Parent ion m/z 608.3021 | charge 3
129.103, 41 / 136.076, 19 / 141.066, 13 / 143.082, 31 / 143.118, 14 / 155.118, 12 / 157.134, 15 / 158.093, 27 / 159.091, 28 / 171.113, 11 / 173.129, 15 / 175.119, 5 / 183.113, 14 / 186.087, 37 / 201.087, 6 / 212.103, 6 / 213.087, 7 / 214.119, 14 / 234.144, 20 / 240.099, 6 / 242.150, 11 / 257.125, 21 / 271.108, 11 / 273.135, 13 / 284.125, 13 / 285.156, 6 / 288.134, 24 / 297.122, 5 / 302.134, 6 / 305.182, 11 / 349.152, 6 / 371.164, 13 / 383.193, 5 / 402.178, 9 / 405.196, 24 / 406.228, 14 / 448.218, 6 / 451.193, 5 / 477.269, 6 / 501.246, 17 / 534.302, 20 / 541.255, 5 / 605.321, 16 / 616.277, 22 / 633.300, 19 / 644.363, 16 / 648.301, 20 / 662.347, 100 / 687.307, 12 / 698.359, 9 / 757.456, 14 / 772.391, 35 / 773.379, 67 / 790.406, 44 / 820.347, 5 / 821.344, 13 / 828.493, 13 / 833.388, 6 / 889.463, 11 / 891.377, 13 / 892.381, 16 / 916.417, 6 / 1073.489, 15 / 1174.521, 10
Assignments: y2 = 234.14; y3 = 305.18; y4 = 406.23; y5 = 477.27; y7 = 605.32; y8 = 662.35; y9 = 790.41; y10 = 889.46; b2 = 186.09; b3 = 257.13; b4 = 371.16; b6 = 633.30; b8 = 833.39; y1-H2O = 129.10; y9-H2O = 772.39; y9-NH3 = 773.38; b3-NH3 = 240.10; b6-NH3 = 616.28; b7-NH3 = 687.31; b9-H2O = 916.42; a2 = 158.09; int(AA) = 143.08; int(VA-CO) = 143.12; int(VA) = 171.11; int(AE) = 201.09; int(AET-H2O) = 284.13; int(VQG) = 285.16; int(AET) = 302.13; int(ANY) = 349.15; int(ANYV) = 448.22; imm(Y) = 136.08
Suggested sequence: NAANYVAETVQGAGATASK
How sure: firm
Modified residues: none
Calculated mass: 1821.8857 Da
Share of listed intensity explained: 61%
Bonds covered: 13 of 18
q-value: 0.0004
Protein's organism: Verticillium dahliae
Neutral mass: 1821.884 Da
Order not fixed by the main ion series: N1-A2, Y5-V6, A7-E8, A13-G14, S18-K19

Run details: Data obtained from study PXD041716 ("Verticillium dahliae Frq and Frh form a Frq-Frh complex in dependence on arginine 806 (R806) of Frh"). The sample is from Verticillium dahliae JR2. Conditions of this sample: strain: JR2; material: mycelium; medium: simulated xylem medium; time: 2 days; extract: GFP pull-down eluate. The peptides result from digestion with trypsin. What were the spectra measured on? Q Exactive HF. The software merged each recognised isotope cluster into one peak at charge 1.